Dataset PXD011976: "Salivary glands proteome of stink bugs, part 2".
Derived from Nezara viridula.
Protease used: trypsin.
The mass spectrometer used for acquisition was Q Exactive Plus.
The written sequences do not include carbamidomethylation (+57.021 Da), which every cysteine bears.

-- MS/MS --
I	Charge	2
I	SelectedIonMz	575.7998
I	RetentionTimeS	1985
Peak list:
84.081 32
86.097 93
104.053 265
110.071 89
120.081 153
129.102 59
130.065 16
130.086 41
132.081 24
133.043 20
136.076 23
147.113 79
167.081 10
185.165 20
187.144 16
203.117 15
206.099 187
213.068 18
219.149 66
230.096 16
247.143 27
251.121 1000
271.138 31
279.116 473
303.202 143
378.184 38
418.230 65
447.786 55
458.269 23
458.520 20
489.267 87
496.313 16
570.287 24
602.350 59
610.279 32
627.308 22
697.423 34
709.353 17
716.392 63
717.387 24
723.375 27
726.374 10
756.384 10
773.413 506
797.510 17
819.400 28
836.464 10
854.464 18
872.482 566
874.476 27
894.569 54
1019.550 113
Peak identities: 147.113 y1 | 303.202 y3 | 418.230 y4 | 489.267 y5 | 602.350 y6 | 716.392 y7 | 773.413 y8 | 872.482 y9 | 1019.550 y10 | 279.116 b2 | 378.184 b3 | 129.102 y1-H2O | 130.086 y1-NH3 | 756.384 y8-NH3 | 854.464 y9-H2O | 251.121 a2 | 219.149 FV-CO internal | 247.143 FV internal | 271.138 VGN internal | 84.081 imm K-NH3 | 86.097 imm L/I | 104.053 imm M | 120.081 imm F
First choice: MFVGNLADGVK
Assignment confidence: very strong, 99%
Next best: none in contention
Modifications: none; Chemical formula: C51H83N13O15S; Monoisotopic mass: 1149.5852 Da; Mass error: -0.2 ppm; Matched intensity: 82%; Residues whose order the peaks leave open: G9-V10